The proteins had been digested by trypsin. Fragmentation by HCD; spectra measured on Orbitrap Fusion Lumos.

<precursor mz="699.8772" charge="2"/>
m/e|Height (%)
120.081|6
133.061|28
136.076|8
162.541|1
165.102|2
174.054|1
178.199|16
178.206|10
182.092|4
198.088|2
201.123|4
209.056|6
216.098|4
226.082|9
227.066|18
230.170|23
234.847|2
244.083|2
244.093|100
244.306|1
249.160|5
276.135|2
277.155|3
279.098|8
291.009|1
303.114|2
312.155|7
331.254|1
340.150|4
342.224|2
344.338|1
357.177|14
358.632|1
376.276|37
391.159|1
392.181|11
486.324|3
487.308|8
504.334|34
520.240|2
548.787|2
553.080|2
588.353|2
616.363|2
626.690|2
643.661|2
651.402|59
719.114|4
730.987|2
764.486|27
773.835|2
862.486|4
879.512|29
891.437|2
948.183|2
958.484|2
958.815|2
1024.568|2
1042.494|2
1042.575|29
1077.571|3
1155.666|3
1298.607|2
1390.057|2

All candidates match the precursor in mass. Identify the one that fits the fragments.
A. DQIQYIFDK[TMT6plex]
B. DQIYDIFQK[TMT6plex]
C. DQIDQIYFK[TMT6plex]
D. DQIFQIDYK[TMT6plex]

Selected: B, DQIYDIFQK[TMT6plex]. b and y ion matches: 5 for A, 10 for B, 5 for C and 5 for D.

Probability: 0.99
Interpreted peaks: {"376.28": "y1", "504.33": "y2", "651.40": "y3", "764.49": "y4", "879.51": "y5", "1042.58": "y6", "1155.67": "y7", "244.09": "b2", "357.18": "b3", "520.24": "b4", "486.32": "y2-H2O", "487.31": "y2-NH3", "862.49": "y5-NH3", "1024.57": "y6-H2O", "226.08": "b2-H2O", "227.07": "b2-NH3", "340.15": "b3-NH3", "216.10": "a2", "249.16": "int. IY-CO", "276.14": "int. FQ", "277.16": "int. IY", "279.10": "int. YD", "392.18": "int. IYD", "120.08": "immonium F", "136.08": "immonium Y", "230.17": "cleaved tag"}